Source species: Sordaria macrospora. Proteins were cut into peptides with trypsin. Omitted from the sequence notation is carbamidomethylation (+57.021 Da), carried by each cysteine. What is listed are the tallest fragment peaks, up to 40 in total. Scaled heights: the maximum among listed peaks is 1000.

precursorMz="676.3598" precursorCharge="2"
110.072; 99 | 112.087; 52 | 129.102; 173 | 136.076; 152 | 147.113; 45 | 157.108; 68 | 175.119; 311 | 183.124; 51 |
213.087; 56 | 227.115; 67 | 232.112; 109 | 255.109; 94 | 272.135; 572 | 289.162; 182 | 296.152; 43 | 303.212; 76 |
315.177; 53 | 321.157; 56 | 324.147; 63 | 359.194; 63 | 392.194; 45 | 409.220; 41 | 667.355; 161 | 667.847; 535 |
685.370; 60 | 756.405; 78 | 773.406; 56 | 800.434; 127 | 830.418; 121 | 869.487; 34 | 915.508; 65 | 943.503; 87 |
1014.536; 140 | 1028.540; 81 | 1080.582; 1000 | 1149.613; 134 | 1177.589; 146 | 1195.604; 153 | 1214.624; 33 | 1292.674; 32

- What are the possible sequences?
  RDPNLAYIAYR - 99%

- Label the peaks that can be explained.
  175.119 → y1
409.220 → y3
685.370 → y5
756.405 → y6
869.487 → y7
1080.582 → y9
1195.604 → y10
272.135 → b2
667.355 → b6
830.418 → b7
943.503 → b8
1014.536 → b9
1177.589 → b10
157.108 → y1-H2O
321.157 → y2-NH3
392.194 → y3-NH3
255.109 → b2-NH3
915.508 → a8
1149.613 → a10
667.847 → precursor-NH3(2+)
213.087 → int. DP
112.087 → imm R-NH3
136.076 → imm Y

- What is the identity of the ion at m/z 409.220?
  The signal at m/z 409.220 corresponds to y3, namely the last 3 residues (AYR), charge 1+.

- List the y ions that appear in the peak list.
  y1, y3, y5, y6, y7, y9 and y10.